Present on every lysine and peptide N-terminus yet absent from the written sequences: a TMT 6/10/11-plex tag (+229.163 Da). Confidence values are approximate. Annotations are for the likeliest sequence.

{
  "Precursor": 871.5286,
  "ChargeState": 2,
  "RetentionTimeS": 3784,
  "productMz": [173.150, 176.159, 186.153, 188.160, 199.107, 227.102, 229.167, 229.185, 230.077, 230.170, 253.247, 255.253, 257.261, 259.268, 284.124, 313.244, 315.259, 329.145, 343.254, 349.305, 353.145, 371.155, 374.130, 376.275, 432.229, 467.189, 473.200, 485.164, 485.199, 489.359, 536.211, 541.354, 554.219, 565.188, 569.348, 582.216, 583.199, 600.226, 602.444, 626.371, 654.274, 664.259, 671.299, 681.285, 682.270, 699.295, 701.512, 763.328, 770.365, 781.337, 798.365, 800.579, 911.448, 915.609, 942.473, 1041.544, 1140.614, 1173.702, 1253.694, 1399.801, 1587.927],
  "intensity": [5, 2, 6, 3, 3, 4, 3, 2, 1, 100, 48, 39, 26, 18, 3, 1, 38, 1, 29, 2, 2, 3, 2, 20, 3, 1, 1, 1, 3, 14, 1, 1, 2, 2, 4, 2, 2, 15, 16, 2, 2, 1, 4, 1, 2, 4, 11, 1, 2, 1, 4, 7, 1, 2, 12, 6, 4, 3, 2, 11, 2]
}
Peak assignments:
376.275: y1 +K
489.359: y2 +L
602.444: y3 +L
701.512: y4 +V
800.579: y5 +V
915.609: y6 +D
1173.702: y9 +GSN
1399.801: y11 +PE
343.254: b1 +I
569.348: b3 +PE
626.371: b4 +G
942.473: b7 +SND
1041.544: b8 +V
1140.614: b9 +V
1253.694: b10 +L
315.259: a1
541.354: a3
284.124: internal-PEG
329.145: internal-NDV
371.155: internal-PEGS
374.130: internal-GSND
485.199: internal-PEGSN
600.226: internal-PEGSND
230.170: tag ion
Likeliest peptide: IPEGSNDVVLLK, very high, 99%
Bond coverage: 9 of 11; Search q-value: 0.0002; Precursor neutral mass: 1741.043 Da

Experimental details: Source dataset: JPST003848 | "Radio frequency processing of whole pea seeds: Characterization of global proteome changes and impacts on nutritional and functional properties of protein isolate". The material is from Lathyrus oleraceus subsp. oleraceus. Sample conditions: material: seed protein isolate. enzyme=trypsin. Instrument: Q Exactive.